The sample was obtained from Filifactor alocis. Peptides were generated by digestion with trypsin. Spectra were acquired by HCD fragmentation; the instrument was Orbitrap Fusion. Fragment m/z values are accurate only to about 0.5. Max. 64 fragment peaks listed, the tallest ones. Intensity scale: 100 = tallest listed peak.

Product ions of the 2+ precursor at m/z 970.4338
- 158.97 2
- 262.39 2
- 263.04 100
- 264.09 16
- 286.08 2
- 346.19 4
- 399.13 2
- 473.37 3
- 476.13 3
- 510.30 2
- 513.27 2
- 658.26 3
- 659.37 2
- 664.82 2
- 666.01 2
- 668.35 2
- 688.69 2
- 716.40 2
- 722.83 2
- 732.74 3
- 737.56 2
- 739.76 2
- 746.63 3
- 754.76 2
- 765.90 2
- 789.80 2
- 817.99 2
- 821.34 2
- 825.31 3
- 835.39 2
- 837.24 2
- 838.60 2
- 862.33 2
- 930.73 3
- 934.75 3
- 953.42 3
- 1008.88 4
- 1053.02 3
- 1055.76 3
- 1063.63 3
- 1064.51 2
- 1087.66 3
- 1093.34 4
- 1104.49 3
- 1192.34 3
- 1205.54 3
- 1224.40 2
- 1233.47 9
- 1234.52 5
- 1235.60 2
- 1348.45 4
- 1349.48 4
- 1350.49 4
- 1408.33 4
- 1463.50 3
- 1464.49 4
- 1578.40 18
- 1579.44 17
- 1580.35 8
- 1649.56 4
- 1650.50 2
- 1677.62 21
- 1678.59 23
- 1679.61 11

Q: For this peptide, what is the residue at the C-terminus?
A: F, phenylalanine.

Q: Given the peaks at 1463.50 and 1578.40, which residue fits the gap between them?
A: Delta = 114.90; match: aspartate (D) (residue mass 115.03).

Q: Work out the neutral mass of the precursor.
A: Using (m/z − 1.00728) × 2, the mass is 1938.853 Da.

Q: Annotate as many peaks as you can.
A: y2+ +PF at 263.04, b3+ +GLD at 286.08, b8+ at 862.33, b10+ +EL at 1104.49, b11+ +E at 1233.47, b12+ +D at 1348.45, b13+ +D at 1463.50, b14+ +D at 1578.40, b15+ +V at 1677.62, a11+ at 1205.54, b14+ M+1 at 1579.44, b15+ M+1 at 1678.59

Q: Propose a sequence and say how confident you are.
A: GLDAEGYRELEDDDVPF (99%)

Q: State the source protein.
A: Single-stranded DNA-binding protein (HMPREF0389_01237, D6GT00), residues 153 to 169.